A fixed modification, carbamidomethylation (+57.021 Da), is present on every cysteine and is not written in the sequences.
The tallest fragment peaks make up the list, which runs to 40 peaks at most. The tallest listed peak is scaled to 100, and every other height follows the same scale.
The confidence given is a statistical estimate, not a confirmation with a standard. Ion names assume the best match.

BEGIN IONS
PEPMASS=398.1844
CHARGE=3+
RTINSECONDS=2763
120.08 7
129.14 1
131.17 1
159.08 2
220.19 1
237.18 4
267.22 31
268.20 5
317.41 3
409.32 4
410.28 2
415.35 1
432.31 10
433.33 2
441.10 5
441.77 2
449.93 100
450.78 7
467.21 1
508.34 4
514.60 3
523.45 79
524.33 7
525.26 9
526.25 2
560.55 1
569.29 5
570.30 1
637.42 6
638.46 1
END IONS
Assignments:
267.22	a2
432.31	y4
433.33	y4 M+1
449.93	y8^2
523.45	y9^2
525.26	b4
526.25	b4 M+1
569.29	y5
570.30	y5 M+1
Ranking: {"FFDDVHNNGK": "99%"}
Modifications: none
Theoretical neutral mass: 1191.5309 Da
Error: +0.4 ppm
Bonds covered: 5 of 9
Residues whose order the peaks leave open: N7-K10

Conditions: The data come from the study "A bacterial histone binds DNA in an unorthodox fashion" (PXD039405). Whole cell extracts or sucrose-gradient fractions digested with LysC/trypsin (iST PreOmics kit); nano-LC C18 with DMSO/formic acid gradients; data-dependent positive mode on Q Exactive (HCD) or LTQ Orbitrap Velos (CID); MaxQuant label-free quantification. Recorded for this sample: organism: Bdellovibrio bacteriovorus; material: cells; extract: sucrose gradient top fraction (soluble cytosolic proteins); method: LTQ Orbitrap Velos, CID, 120 min stepped gradient. Protease used: trypsin. For these spectra the fragmentation method was CID. Low-resolution MS/MS; allow 0.5 m/z on fragment masses.